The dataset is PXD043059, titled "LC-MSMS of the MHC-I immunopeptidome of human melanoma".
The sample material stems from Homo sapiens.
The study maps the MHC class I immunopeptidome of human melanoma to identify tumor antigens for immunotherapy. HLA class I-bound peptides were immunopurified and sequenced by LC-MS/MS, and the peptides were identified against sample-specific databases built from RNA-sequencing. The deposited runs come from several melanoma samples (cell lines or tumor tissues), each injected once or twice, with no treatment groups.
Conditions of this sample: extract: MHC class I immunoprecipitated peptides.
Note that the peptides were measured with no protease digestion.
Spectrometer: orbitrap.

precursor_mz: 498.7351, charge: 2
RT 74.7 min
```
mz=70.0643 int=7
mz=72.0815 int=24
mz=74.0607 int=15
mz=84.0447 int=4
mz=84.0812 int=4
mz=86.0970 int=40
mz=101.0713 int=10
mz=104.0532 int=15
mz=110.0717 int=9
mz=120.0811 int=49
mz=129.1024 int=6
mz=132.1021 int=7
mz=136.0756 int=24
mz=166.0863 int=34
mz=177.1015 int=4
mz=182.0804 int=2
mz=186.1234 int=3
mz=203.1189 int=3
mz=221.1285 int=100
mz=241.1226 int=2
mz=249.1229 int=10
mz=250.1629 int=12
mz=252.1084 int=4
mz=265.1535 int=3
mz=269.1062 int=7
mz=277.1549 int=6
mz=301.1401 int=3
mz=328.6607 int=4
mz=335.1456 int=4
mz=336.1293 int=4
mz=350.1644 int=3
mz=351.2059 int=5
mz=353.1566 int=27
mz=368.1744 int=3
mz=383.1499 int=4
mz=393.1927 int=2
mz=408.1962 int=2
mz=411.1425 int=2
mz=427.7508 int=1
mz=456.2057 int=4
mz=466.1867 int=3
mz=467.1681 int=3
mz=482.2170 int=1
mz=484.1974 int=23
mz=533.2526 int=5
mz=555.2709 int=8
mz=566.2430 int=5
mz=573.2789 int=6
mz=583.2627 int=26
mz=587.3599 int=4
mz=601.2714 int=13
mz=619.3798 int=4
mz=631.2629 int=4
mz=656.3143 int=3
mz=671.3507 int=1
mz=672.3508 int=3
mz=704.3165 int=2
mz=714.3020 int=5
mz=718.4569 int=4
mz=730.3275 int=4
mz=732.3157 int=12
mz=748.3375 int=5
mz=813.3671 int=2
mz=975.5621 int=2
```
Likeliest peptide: TFTNHMVF (99%)
Elemental formula: C46H65N11O12S; Monoisotopic mass: 995.4535 Da; Precursor mass error: +2.2 ppm; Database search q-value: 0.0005
Fragment ions:
| m/z | ion |
|---|---|
| 221.1285 | a2+ |
| 120.0811 | imm(F) |
| 166.0863 | y1+ |
| 353.1566 | internal TNH |
| 583.2627 | b5-H2O+ |
| 72.0815 | imm(V) |
| 484.1974 | internal TNHM |
| 74.0607 | a1+ |
| 104.0532 | imm(M) |
| 601.2714 | b5+ |
| 732.3157 | b6+ |
| 249.1229 | b2+ |
| 110.0717 | imm(H) |
| 269.1062 | internal HM |
| 573.2789 | a5+ |
| 748.3375 | y6+ |
| 533.2526 | y4+ |
| 714.3020 | b6-H2O+ |
| 730.3275 | y6-H2O+ |
| 252.1084 | internal NH |
| 383.1499 | internal NHM |
| 335.1456 | internal TNH-H2O |
| 265.1535 | y2+ |
| 368.1744 | internal HMV |
| 350.1644 | b3+ |
| 301.1401 | b5++ |
| 813.3671 | b7-H2O+ |
| 704.3165 | a6+ |
| 482.2170 | internal NHMV |